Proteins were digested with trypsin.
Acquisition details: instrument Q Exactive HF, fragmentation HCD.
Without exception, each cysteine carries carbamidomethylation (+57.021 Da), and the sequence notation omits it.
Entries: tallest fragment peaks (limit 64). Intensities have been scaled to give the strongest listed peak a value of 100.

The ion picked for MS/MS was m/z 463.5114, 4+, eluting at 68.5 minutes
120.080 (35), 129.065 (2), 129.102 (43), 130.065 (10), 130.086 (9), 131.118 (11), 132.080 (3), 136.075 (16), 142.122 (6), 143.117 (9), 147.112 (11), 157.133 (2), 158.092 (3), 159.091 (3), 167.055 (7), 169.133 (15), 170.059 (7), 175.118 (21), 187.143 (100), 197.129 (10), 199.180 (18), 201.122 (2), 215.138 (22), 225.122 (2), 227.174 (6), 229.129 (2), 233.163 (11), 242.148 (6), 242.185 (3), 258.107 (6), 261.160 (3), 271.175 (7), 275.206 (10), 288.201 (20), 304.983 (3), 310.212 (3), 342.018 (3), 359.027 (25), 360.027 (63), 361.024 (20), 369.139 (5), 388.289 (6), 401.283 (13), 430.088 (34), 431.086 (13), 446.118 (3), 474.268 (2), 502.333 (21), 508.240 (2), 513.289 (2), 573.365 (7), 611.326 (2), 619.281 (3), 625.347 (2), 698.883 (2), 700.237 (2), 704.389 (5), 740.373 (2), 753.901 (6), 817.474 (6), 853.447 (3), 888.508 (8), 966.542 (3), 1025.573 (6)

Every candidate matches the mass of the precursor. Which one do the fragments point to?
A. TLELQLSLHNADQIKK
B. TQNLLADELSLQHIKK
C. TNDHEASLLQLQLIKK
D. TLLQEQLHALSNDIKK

The answer is D.

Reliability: very strong, 99%
Peaks accounted for:
129.102: y1-H2O
130.086: y1-NH3
147.112: y1
187.143: a2
197.129: b2-H2O
215.138: b2
275.206: y2
310.212: b3-H2O
388.289: y3
513.289: y9++
625.347: y11-NH3++
704.389: y6
753.901: y13-NH3++
817.474: y7
888.508: y8
1025.573: y9